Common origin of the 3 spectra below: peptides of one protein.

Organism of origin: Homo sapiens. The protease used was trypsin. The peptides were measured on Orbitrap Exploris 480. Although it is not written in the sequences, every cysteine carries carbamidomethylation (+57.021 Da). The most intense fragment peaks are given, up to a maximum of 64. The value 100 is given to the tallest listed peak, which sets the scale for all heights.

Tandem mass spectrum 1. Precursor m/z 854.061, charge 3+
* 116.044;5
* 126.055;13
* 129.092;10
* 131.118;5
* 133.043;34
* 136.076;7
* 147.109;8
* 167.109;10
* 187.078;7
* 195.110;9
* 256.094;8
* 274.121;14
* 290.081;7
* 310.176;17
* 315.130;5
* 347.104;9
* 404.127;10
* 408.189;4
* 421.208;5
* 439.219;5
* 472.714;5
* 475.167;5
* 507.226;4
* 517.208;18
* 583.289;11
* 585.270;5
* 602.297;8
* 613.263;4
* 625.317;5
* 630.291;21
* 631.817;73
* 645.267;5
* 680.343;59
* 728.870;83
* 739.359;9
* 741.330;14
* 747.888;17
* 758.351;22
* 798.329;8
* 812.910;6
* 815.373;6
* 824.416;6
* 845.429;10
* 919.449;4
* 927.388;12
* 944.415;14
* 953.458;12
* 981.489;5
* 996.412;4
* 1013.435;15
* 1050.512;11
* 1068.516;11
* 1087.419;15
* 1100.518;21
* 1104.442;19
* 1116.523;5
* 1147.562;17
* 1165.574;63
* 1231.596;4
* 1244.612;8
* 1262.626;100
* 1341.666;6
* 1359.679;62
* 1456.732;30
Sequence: LCENLQGECPPPPSELNSVEYK
Conf.: 0.99
Competing matches: none
Annotation:
133.043 immonium C(cam)
136.076 immonium Y
274.121 b2+
290.081 CE internal
310.176 y2+
315.130 QGE internal
347.104 GEC internal
421.208 y3-H2O+
439.219 y3+
517.208 b4+
583.289 y10++
602.297 a5+
613.263 b5-NH3+
625.317 y5+
630.291 b5+
631.817 y11++
680.343 y12++
728.870 y13++
739.359 y6+
741.330 b6-NH3+
758.351 b6+
815.373 b7+
927.388 b8-NH3+
944.415 b8+
981.489 y8+
1050.512 y9-H2O+
1068.516 y9+
1087.419 b9-NH3+
1104.442 b9+
1147.562 y10-H2O+
1165.574 y10+
1244.612 y11-H2O+
1262.626 y11+
1341.666 y12-H2O+
1359.679 y12+
1456.732 y13+

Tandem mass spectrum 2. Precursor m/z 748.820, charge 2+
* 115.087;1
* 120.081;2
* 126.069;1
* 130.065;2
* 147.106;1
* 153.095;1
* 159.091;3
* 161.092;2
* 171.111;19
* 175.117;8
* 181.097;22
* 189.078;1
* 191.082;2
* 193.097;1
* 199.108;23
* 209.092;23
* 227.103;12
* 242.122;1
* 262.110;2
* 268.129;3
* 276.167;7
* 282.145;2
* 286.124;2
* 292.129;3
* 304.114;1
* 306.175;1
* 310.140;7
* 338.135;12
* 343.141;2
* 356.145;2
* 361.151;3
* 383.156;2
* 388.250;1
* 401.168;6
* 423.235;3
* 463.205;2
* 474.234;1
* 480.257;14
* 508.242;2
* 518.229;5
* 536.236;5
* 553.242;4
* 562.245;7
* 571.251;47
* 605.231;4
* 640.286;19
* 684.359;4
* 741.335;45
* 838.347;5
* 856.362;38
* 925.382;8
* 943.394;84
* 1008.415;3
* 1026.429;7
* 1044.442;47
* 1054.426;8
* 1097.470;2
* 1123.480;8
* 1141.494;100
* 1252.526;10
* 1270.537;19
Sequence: EPEPTSDTCGFTR
Conf.: 0.99
Competing matches: none
Annotation:
120.081 immonium F
175.117 y1+
199.108 a2+
209.092 b2-H2O+
227.103 b2+
276.167 y2+
304.114 TSD internal
338.135 b3-H2O+
356.145 b3+
401.168 PTSD internal
423.235 y3+
480.257 y4+
536.236 b5-H2O+
562.245 y10-H2O++
571.251 y10++
640.286 y5+
741.335 y6+
838.347 y7-H2O+
856.362 y7+
925.382 y8-H2O+
943.394 y8+
1026.429 y9-H2O+
1044.442 y9+
1123.480 y10-H2O+
1141.494 y10+
1252.526 y11-H2O+
1270.537 y11+

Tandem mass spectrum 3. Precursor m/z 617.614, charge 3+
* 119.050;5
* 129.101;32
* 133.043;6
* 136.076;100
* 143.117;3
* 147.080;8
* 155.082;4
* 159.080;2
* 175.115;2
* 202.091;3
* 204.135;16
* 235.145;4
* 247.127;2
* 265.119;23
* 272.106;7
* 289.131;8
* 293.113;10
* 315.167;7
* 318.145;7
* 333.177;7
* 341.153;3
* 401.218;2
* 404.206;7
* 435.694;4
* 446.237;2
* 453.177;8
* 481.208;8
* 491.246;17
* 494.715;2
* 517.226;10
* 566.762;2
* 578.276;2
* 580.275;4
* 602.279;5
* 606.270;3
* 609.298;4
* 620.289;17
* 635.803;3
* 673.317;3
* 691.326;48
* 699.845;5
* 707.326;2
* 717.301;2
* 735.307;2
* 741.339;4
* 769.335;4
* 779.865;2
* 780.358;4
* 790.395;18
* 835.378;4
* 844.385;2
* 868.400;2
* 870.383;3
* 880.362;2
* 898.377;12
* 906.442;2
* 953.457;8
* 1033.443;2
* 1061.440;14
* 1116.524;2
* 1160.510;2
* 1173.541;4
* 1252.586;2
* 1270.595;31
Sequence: YECKPGYYVAESAEGK
Conf.: 0.99
Competing matches: none
Annotation:
129.101 y1-H2O+
133.043 immonium C(cam)
136.076 immonium Y
155.082 PG internal
204.135 y2+
265.119 a2+
289.131 CK internal
293.113 b2+
315.167 y3-H2O+
318.145 PGY internal
333.177 y3+
446.237 KPGY internal
481.208 PGYY internal
491.246 y5+
580.275 PGYYV internal
602.279 y6-H2O+
620.289 y6+
635.803 y12++
673.317 y7-H2O+
691.326 y7+
699.845 y13++
717.301 b6-H2O+
735.307 b6+
779.865 y14++
790.395 y8+
835.378 y15-H2O++
844.385 y15++
870.383 a7+
880.362 b7-H2O+
898.377 b7+
953.457 y9+
1033.443 a8+
1061.440 b8+
1116.524 y10+
1160.510 b9+
1173.541 y11+
1252.586 y12-H2O+
1270.595 y12+

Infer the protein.
Pappalysin-2 (PAPPA2, Q9BXP8).